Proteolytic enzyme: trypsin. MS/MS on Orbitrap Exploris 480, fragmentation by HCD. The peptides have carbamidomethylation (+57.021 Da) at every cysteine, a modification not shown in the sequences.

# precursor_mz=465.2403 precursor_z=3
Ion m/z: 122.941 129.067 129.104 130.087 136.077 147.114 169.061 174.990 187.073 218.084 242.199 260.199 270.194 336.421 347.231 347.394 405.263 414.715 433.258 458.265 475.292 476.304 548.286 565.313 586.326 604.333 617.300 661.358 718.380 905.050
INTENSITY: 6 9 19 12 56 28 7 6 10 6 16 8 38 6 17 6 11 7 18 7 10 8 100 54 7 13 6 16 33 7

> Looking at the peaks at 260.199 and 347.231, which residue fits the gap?
The distance between the peaks is 87.032, which fits the residue mass of serine (S), 87.032.

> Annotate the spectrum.
m/z 147.11: y1 +K
m/z 260.20: y2 +L
m/z 347.23: y3 +S
m/z 475.29: y4 +Q
m/z 604.33: y5 +E
m/z 661.36: y6 +G
m/z 718.38: y7 +G
m/z 270.19: b2 +RI
m/z 433.26: b3 +Y
m/z 548.29: b4 +D
m/z 129.10: y1-H2O
m/z 130.09: y1-NH3
m/z 458.27: y4-NH3
m/z 586.33: y5-H2O
m/z 414.72: y8-H2O^2
m/z 242.20: a2
m/z 405.26: a3
m/z 169.06: internal GE-H2O
m/z 187.07: internal GE
m/z 136.08: imm. Y

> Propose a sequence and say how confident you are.
RIYDQGGEQSLK - 99%

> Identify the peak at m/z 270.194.
For m/z 270.194, the assignment is b2: the first 2 residues (RI), charge 1+.